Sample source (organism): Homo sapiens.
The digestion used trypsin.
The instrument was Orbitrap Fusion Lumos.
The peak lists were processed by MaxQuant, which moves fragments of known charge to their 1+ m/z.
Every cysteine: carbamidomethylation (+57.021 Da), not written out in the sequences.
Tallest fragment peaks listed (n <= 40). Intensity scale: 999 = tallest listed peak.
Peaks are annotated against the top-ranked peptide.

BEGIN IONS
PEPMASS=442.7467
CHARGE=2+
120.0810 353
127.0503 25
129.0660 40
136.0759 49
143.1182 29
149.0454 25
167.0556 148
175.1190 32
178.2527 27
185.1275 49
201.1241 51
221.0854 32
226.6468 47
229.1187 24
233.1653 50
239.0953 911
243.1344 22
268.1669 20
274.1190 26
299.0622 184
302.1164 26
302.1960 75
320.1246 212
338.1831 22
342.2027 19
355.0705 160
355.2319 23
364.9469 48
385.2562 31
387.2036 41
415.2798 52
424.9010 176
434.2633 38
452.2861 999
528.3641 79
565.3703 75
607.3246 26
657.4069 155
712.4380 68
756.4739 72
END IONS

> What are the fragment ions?
185.13 y1 +R(+10.01), 355.23 y3 +GL, 452.29 y4 +P, 226.65 y4^2, 565.37 y5 +I, 712.44 y6 +F, 320.12 b3 +GDF, 302.12 b3-H2O, 268.17 internal IPG, 120.08 Imm-F

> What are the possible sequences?
GDFIPGLR(+10.01) - very strong